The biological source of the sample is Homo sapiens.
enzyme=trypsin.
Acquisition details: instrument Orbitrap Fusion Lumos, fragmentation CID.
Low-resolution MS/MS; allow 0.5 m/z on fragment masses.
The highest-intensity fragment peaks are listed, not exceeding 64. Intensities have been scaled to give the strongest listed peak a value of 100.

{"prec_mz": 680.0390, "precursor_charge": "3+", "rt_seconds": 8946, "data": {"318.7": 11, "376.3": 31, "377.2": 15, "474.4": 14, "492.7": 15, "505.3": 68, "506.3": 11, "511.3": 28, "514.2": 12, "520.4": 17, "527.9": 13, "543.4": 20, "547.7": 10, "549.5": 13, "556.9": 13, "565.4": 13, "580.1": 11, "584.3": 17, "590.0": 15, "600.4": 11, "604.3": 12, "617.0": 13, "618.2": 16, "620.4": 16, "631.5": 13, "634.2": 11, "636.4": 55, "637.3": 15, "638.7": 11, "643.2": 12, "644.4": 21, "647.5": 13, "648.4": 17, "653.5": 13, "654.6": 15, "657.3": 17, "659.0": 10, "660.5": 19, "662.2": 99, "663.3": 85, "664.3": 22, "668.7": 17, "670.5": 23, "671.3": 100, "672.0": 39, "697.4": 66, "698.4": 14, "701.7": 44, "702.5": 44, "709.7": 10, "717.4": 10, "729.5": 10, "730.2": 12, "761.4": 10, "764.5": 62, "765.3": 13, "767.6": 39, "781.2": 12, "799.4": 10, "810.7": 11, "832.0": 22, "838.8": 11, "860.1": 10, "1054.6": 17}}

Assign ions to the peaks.
376.3 y1 | 505.3 y2 | 636.4 y3 | 318.7 y3^2+ | 799.4 y4 | 549.5 y7^2+ | 671.3 y9^2+ | 764.5 y10^2+ | 511.3 b5 | 697.4 b6 | 1054.6 b9 | 527.9 b9^2+ | 620.4 b11^2+ | 701.7 b12^2+ | 767.6 b13^2+ | 832.0 b14^2+ | 506.3 y2 isotope | 637.3 y3 isotope | 698.4 b6 isotope

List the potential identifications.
{"IVAQVWPFLGQYMEK[TMT6plex]": 0.99}

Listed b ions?
b5, b6, b9, b11, b12, b13 and b14.

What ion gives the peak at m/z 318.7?
m/z 318.7 is assigned as y3^2+, that is, the last 3 residues (MEK), charge 2+.

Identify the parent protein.
Extended synaptotagmin-1 (ESYT1, Q9BSJ8), residues 145 to 159.